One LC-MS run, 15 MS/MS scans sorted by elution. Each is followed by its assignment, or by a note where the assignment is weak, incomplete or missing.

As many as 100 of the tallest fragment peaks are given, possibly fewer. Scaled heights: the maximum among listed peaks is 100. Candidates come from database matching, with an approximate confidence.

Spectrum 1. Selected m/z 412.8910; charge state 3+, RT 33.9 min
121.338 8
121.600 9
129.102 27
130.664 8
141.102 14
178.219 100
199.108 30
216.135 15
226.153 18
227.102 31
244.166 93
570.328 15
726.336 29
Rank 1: PEPTK[+114.0429]SAPAPK
Est. probability: 0.90
Peak assignments:
129.102	y1-H2O
199.108	a2
226.153	y2-H2O
227.102	b2
244.166	y2
570.328	y6

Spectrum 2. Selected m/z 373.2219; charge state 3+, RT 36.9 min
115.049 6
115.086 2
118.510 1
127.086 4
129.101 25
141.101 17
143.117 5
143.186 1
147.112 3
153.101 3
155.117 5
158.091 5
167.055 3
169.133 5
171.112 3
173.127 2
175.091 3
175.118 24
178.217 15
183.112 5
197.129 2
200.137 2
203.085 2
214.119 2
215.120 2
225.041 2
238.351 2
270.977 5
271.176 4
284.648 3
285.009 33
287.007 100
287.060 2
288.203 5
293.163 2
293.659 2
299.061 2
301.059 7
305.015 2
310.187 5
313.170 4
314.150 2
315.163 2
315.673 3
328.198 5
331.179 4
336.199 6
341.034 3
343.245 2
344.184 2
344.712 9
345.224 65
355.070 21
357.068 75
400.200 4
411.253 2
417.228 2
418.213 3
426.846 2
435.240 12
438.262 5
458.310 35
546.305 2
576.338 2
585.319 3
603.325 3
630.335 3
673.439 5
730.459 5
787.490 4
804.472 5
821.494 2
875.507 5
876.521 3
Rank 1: KAMSK[+114.0429]LGLR
Est. probability: 0.99
Peak assignments:
158.091	y1-NH3
175.118	y1
183.112	b2-NH3
200.137	b2
271.176	y2-NH3
288.203	y2
313.170	b3-H2O
314.150	b3-NH3
328.198	y3-NH3
331.179	b3
345.224	y3
400.200	b4-H2O
418.213	b4
458.310	y4
787.490	y6

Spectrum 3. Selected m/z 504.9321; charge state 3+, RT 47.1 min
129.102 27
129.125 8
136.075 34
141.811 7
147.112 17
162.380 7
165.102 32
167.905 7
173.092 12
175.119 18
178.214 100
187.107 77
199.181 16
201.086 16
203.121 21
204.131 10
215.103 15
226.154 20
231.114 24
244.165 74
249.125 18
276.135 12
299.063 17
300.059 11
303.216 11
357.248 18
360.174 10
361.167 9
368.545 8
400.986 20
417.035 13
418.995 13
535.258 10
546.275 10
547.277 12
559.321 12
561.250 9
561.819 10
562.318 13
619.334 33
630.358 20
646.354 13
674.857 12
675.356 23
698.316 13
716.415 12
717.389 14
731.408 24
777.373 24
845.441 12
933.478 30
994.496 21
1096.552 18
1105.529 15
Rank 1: FQDTDGK[+114.0429]HLLPK
Est. probability: 0.90
Peak assignments:
129.102	y1-H2O
147.112	y1
226.154	y2-H2O
244.165	y2
276.135	b2
357.248	y3
561.819	y9^2+
562.318	y9^2+ isotope
619.334	y10^2+
674.857	y11-NH3^2+

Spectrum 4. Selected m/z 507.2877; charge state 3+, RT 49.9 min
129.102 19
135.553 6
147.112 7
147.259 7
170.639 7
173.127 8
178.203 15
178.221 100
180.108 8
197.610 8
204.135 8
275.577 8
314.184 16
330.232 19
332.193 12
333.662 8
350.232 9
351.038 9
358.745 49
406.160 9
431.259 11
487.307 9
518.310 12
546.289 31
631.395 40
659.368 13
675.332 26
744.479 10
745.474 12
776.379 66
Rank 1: KFK[+114.0429]LITEDVQGK
Est. probability: 0.65
Other candidates: K[+114.0429]FKLITEDVQGK - 0.35
Peak assignments under the best match:
129.102	y1-H2O
147.112	y1
204.135	y2
314.184	y3-H2O
332.193	y3
431.259	y4
518.310	b3
546.289	y5
631.395	b4
675.332	y6
744.479	b5
776.379	y7

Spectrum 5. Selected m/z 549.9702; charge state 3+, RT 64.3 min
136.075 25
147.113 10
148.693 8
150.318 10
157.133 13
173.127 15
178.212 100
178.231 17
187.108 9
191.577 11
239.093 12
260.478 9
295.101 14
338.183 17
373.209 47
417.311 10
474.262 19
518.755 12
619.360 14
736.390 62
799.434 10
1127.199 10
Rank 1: NSELK[+114.0429]LIYVTPEK
Est. probability: 0.90
Peak assignments:
136.075	imm(Y)
147.113	y1
187.108	y3^2+
373.209	y3
474.262	y4
736.390	y6
799.434	b6

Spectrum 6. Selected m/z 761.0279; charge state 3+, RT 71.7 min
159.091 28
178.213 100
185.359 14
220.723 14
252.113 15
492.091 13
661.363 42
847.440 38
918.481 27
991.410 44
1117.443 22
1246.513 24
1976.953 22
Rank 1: [-17.0265]-QEQAHDDAIWSVAWGTNK[+114.0429]K
Est. probability: 0.55
Peak assignments:
159.091	imm(W)
661.363	y5
847.440	y6
918.481	y7
991.410	b9
1246.513	b11-H2O

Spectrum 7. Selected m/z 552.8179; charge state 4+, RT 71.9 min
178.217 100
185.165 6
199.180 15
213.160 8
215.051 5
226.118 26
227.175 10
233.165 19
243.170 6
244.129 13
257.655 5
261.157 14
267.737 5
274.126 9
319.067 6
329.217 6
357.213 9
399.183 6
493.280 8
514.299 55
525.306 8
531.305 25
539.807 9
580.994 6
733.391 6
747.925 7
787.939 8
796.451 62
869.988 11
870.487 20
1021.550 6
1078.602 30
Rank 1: GSVLLFPSRPGLLK[+114.0429]DPGVGGK
Est. probability: 0.90
Peak assignments:
185.165	internal VL-CO
199.180	internal LL-CO
213.160	internal VL
226.118	b3-H2O
227.175	internal LL
244.129	b3
257.655	y6^2+
261.157	y3
329.217	a4
357.213	b4
514.299	y6
531.305	y15^3+
747.925	y14^2+
787.939	y15-NH3^2+
796.451	y15^2+
869.988	y16^2+
870.487	y16^2+ isotope

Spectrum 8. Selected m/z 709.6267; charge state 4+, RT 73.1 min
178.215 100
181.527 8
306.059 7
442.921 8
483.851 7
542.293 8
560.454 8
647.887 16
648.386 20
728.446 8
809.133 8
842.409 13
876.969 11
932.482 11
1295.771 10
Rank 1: KIPQC[+57.0215]SQLQEDVDPQK[+114.0429]VAFLLHK
Est. probability: 0.60
Peak assignments:
647.887	y10^2+
648.386	y10^2+ isotope
728.446	y6
876.969	y14^2+
932.482	y15-NH3^2+

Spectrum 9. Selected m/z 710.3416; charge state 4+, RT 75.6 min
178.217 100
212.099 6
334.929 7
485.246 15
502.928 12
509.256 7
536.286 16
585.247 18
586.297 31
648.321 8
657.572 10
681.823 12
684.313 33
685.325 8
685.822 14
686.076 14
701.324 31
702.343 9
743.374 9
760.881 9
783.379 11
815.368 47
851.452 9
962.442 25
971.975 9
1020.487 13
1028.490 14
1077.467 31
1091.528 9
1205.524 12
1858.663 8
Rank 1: VPNC[+57.0215]NVVPHFNK[+114.0429]IQDFNDTFYR
Est. probability: 0.99
Peak assignments:
485.246	y3
509.256	b9^2+
585.247	b5
586.297	y4
684.313	b6
701.324	y5
760.881	b12^2+
783.379	b7
815.368	y6
851.452	internal PHFNK[+114.0429]I
962.442	y7
1028.490	y15^2+
1077.467	y8
1205.524	y9

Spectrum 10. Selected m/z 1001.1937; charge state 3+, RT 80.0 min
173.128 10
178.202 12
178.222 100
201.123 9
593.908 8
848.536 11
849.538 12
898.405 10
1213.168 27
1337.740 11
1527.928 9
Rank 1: SLESC[+57.0215]PGETVVAEDPAGLK[+114.0429]VPLLLHQK
Est. probability: 0.60
Peak assignments:
173.128	a2
201.123	b2
848.536	y7
849.538	y7 isotope
1213.168	y22^2+
1527.928	y13

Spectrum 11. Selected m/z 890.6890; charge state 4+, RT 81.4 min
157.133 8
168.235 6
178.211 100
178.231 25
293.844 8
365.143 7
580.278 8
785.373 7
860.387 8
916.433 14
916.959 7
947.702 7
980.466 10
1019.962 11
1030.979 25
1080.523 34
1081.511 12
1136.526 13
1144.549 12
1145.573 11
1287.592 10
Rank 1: ALLC[+57.0215]K[+114.0429]STVDGLQVTQLNVDHTTENEDELFR
Est. probability: 0.60
Peak assignments:
157.133	a2
916.433	y15^2+
980.466	y16^2+
1030.979	y17^2+
1080.523	y18^2+
1144.549	y19^2+

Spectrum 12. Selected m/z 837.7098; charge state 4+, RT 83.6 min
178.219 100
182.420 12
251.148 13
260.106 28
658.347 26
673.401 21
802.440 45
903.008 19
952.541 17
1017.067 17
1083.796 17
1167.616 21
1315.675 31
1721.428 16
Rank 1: MQIFVKTLTGKTITLEVEPSDTIENVK[+114.0429]AK
Est. probability: 0.50
Other candidates: MQIFVKTLTGKTITLEVEPSDTIENVKAK[+114.0429] - 0.10
Peak assignments under the best match:
260.106	b2
658.347	y11^2+
673.401	y5
802.440	y6
903.008	b16^2+
952.541	b17^2+
1017.067	b18^2+
1315.675	y11

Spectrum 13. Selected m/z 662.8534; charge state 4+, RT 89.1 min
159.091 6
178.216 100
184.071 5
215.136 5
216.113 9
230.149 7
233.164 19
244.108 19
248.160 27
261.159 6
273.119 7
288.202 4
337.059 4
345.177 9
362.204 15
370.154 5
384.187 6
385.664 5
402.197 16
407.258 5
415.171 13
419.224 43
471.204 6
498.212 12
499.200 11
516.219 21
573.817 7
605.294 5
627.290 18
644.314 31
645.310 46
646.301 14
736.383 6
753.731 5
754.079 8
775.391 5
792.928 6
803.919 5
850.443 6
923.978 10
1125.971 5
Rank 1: FLEIGK[+114.0429]FDLSQNHPLGM[+15.9949]AIFLK
Est. probability: 0.90
Peak assignments:
233.164	a2
261.159	b2
362.204	a3
407.258	y3
736.383	y13^2+
753.731	y19^3+
792.928	y14^2+
850.443	y15^2+
923.978	y16^2+

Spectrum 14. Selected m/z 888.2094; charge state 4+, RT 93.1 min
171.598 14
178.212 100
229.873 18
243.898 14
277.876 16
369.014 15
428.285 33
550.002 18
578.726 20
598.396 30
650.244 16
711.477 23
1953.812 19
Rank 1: KAILVVFANK[+114.0429]QDMEQAMTSSEMANSLGLPALK
Est. probability: 0.35
Other candidates: K[+114.0429]AILVVFANKQDMEQAMTSSEMANSLGLPALK - 0.25
Peak assignments under the best match:
428.285	y4
598.396	y6
711.477	y7

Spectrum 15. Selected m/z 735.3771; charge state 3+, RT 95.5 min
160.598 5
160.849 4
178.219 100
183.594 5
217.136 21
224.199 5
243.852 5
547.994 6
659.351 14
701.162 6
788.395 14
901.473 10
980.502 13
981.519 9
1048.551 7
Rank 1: MIPK[+114.0429]VEWSAFLEAADNLR
Est. probability: 0.90
Peak assignments:
217.136	a2
659.351	y6
788.395	y7
901.473	y8
980.502	y16^2+
1048.551	y9

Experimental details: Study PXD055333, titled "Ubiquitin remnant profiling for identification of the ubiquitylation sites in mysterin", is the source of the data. The sample was sourced from Homo sapiens. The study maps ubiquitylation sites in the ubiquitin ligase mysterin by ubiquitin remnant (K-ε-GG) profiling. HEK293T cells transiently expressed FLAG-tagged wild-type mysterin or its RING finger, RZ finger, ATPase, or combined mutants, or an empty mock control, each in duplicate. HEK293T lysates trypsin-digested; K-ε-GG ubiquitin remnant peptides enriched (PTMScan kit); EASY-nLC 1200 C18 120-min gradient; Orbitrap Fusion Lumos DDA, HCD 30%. The sample: strain: HEK293T; material: cells; genotype: mysterin RING finger and ATPase mutant (H4014N/K2426A/K2775A) overexpression; extract: K-ε-GG ubiquitin remnant peptide enrichment. Protein digestion was performed with trypsin. The mass spectrometer used was Orbitrap Fusion Lumos, with HCD as the fragmentation method.